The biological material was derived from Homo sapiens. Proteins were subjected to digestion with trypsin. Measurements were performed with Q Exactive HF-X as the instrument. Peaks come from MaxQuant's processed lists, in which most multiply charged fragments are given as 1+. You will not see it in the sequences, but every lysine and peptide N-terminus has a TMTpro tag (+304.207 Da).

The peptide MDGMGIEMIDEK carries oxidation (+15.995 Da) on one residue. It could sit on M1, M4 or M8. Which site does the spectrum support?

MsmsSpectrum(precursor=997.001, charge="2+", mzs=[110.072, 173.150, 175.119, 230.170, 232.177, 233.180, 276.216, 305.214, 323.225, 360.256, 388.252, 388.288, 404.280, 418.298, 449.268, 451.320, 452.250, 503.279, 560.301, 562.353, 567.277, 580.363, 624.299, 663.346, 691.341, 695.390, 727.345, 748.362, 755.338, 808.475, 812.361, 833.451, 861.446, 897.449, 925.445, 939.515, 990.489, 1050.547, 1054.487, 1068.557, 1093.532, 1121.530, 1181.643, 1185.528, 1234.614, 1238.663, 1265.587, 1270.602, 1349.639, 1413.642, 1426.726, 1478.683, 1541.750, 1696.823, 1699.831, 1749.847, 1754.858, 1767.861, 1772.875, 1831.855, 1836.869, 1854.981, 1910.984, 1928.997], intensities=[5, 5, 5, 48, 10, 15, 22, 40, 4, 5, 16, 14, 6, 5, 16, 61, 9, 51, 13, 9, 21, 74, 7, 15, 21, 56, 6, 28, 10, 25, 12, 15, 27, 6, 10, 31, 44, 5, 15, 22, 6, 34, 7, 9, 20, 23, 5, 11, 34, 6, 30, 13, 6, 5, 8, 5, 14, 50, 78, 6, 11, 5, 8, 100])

The ion evidence from b_1 at 452.250, b_2 at 567.277 and y_10 at 1426.726 matches a modified M1 and not a modification on M4. Agreement with y_5 at 939.515, y_8 at 1238.663 and y_10 at 1426.726 is found for M1 but not for M8. Answer: M1 (M[Oxidation]DGMGIEMIDEK).

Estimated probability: 0.99
Matched peaks:
305.214,cleaved tag
451.320,y_1
452.250,b_1
503.279,b_2-CH4SO
560.301,b_3-CH4SO
562.353,y_2-H2O
567.277,b_2
580.363,y_2
624.299,b_3
691.341,b_4-CH4SO
695.390,y_3
727.345,a_4
748.362,b_5-CH4SO
755.338,b_4
808.475,y_4
812.361,b_5
861.446,b_6-CH4SO
897.449,a_6
925.445,b_6
939.515,y_5
990.489,b_7-CH4SO
1050.547,y_6-H2O
1054.487,b_7
1068.557,y_6
1121.530,b_8-CH4SO
1181.643,y_7
1185.528,b_8
1234.614,b_9-CH4SO
1238.663,y_8
1349.639,b_10-CH4SO
1413.642,b_10
1426.726,y_10
1478.683,b_11-CH4SO
1541.750,y_11